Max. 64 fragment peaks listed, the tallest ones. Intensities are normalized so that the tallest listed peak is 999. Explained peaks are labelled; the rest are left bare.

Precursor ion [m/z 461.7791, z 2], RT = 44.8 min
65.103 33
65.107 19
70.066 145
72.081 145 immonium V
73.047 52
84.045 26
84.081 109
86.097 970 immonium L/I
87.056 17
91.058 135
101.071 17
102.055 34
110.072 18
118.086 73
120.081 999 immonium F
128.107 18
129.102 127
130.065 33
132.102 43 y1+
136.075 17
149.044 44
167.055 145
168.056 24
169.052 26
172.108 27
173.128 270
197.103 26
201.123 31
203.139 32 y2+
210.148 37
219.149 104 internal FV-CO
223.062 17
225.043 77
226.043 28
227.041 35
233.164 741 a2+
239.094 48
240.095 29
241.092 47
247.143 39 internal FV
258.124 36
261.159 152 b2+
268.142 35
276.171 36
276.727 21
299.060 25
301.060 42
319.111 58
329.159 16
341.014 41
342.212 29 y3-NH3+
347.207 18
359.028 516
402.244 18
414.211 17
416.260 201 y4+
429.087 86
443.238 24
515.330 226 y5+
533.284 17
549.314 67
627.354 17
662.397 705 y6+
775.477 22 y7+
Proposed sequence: FIFVGRAL 99%
Mods: none
Formula: C46H71N11O9
Monoisotopic mass: 921.5436 Da
Precursor mass error: +0.0 ppm
Matched intensity: 61%
Bonds covered: 6 of 7
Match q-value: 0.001
Species: Homo sapiens
Precursor neutral mass: 921.544 Da

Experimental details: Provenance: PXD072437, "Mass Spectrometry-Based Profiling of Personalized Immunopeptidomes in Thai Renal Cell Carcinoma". Derived from Homo sapiens. The sample: material: kidney tumour tissue; clinical group: renal cell carcinoma; extract: HLA class I immunopeptides (W6/32 immunoprecipitation); fraction: 7. The spectra come from peptides that were not subjected to protease digestion. The measurements were made on Q Exactive HF.